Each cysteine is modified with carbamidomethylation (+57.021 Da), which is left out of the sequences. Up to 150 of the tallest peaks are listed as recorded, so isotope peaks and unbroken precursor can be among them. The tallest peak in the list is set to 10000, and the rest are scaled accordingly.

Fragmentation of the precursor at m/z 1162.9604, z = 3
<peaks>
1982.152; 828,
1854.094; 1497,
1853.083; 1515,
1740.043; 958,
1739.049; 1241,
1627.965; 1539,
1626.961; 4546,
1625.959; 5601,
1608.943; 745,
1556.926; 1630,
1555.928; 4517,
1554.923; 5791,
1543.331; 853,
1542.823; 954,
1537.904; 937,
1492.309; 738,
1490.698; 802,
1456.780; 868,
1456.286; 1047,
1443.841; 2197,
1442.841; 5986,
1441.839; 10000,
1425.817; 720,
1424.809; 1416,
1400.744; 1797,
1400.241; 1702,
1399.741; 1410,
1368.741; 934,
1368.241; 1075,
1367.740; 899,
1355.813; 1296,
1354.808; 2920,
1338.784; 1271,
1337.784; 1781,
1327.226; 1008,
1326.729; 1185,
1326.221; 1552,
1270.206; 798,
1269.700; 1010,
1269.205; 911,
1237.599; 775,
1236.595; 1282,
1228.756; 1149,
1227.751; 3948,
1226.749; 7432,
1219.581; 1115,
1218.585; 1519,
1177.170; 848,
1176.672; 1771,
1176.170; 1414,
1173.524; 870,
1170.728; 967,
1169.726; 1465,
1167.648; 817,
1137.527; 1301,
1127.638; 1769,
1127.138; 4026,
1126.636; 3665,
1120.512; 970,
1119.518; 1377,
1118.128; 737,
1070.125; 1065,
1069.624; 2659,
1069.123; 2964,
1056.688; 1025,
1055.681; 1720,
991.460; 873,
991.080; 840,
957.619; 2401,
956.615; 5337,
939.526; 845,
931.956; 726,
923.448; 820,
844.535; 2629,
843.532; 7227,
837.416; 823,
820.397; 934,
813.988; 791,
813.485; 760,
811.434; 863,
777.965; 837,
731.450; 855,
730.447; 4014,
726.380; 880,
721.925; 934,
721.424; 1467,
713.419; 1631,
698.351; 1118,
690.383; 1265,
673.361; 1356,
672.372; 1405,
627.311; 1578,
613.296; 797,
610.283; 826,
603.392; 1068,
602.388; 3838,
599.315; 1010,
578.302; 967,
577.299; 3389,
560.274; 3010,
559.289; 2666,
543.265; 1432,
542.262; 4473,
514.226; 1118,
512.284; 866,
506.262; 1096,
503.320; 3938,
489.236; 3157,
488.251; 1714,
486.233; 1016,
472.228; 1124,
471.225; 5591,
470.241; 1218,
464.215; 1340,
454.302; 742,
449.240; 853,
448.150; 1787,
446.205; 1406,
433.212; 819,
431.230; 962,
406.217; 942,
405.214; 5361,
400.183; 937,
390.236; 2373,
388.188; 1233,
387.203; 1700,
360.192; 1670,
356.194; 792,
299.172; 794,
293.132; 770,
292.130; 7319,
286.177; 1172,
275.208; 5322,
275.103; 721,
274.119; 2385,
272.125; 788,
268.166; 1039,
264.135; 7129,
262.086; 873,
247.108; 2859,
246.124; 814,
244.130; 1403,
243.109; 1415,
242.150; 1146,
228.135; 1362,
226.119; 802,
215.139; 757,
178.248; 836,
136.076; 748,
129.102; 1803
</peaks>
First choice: QYITAIM[Oxidation]NGEVNGVQNLALSQGNVILQVLDKK
Estimated confidence: 0.99
Alternatives: none found
Modified residues: oxidation on M7
Formula: C152H256N42O49S
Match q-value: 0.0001
Residues whose order the peaks leave open: Q1-Y2, N8-E10, G13-V14
Peak labels:
mz,ion
129.102,y1-H2O
136.076,imm Y
215.139,internal-IT
228.135,internal-VQ
242.150,internal-LQ
243.109,internal-QN
244.130,internal-DK
262.086,internal-M[Oxidation]N
264.135,a2
268.166,internal-ITA-H2O
274.119,b2-H2O
275.103,b2-NH3
275.208,y2
286.177,internal-ITA
292.130,b2
293.132,b2 13C
299.172,internal-NLA
356.194,internal-QNL
387.203,b3-H2O
388.188,b3-NH3
390.236,y3
400.183,internal-NGEV
405.214,b3
406.217,b3 13C
433.212,internal-TAIM[Oxidation]
446.205,internal-AIM[Oxidation]N
448.150,internal-M[Oxidation]NGE
449.240,internal-YITA
454.302,internal-VILQ
488.251,b4-H2O
489.236,b4-NH3
503.320,y4
506.262,b4
559.289,b5-H2O
560.274,b5-NH3
577.299,b5
578.302,b5 13C
602.388,y5
603.392,y5 13C
672.372,b6-H2O
673.361,b6-NH3
690.383,b6
713.419,y6-NH3
721.424,y13++
721.925,y13++ 13C
730.447,y6
731.450,y6 13C
777.965,y14++
813.485,y15++
813.988,y15++ 13C
820.397,b7-NH3
837.416,b7
843.532,y7
844.535,y7 13C
956.615,y8
957.619,y8 13C
991.080,y18++
991.460,b9-NH3
1055.681,y9
1056.688,y9 13C
1069.123,y20++
1069.624,y20++ 13C
1070.125,y20++ 13C2
1119.518,b10-H2O
1120.512,b10-H2O 13C
1137.527,b10
1169.726,y10
1170.728,y10 13C
1218.585,b11-H2O
1219.581,b11-H2O 13C
1226.749,y11
1227.751,y11 13C
1228.756,y11 13C2
1236.595,b11
1237.599,b11 13C
1337.784,y12-NH3
1338.784,y12-NH3 13C
1354.808,y12
1355.813,y12 13C
1424.809,y13-NH3
1425.817,y13-NH3 13C
1441.839,y13
1442.841,y13 13C
1443.841,y13 13C2
1537.904,y14-NH3
1554.923,y14
1555.928,y14 13C
1556.926,y14 13C2
1608.943,y15-NH3
1625.959,y15
1626.961,y15 13C
1627.965,y15 13C2
1739.049,y16
1740.043,y16 13C
1853.083,y17
1854.094,y17 13C

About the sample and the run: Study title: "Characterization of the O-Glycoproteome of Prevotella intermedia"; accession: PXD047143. The sample under study is from Prevotella intermedia ATCC 25611 = DSM 20706. Sample conditions: strain: ATCC 25611. Enzymatic digestion was performed using trypsin. Run on Orbitrap Fusion Lumos.